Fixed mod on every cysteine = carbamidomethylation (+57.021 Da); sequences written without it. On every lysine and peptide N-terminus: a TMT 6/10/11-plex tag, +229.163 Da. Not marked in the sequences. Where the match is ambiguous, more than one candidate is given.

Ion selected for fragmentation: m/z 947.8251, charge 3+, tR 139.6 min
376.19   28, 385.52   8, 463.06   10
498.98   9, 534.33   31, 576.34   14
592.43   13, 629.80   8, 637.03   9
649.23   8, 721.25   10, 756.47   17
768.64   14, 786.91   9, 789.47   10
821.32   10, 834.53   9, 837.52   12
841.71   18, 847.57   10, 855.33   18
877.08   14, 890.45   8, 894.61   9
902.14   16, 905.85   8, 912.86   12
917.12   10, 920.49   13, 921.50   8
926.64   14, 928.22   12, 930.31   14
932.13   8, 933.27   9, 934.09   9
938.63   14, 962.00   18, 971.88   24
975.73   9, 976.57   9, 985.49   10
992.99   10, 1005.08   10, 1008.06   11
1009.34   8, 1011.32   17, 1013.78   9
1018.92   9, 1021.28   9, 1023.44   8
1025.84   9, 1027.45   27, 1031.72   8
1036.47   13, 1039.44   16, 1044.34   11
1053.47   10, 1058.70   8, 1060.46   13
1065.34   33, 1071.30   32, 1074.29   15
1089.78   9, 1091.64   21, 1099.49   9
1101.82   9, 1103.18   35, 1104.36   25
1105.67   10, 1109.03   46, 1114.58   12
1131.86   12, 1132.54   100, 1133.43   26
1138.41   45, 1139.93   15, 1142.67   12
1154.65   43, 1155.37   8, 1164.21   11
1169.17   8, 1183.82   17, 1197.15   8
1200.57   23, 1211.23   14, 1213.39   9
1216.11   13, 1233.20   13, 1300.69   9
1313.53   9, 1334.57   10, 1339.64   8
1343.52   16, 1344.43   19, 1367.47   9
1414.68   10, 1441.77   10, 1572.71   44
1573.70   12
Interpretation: LFSQQGYFLQMHPDGTIDGTK 99%
Modifications: only the fixed ones; Molecular formula: C123[13C]8H199N29[15N]2O37S; Calculated mass: 2840.4573 Da; Precursor error: -1.3 ppm; Bond coverage: 11 of 20; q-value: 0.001; Protein: Fibroblast growth factor 12 (FGF12, P61328); Location: 77-97
Peaks accounted for:
* 376.19 = y1+ +K
* 534.33 = y3+ +GT
* 649.23 = y4+ +D
* 920.49 = y7+ +GTI
* 1132.54 = y9+ +PD
* 821.32 = y13++
* 976.57 = y15++ +YF
* 1005.08 = y16++ +G
* 890.45 = b6+
* 1053.47 = b7+ +Y
* 1200.57 = b8+ +F
* 1441.77 = b10+ +LQ
* 721.25 = b10++
* 1572.71 = b11+ +M
* 786.91 = b11++
* 855.33 = b12++ +H
* 1154.65 = b18++
* 1114.58 = y9-H2O+
* 1036.47 = b7-NH3+
* 1031.72 = b16-H2O++
* 921.50 = y7+ isotope
* 1133.43 = y9+ isotope
* 1573.70 = b11+ isotope

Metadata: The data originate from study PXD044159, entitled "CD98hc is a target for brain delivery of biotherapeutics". In terms of species, the sample is from Homo sapiens. Digestion enzyme: trypsin. Setup: Orbitrap Fusion, CID. Fragments were measured at unit resolution, so match them within 0.5 m/z.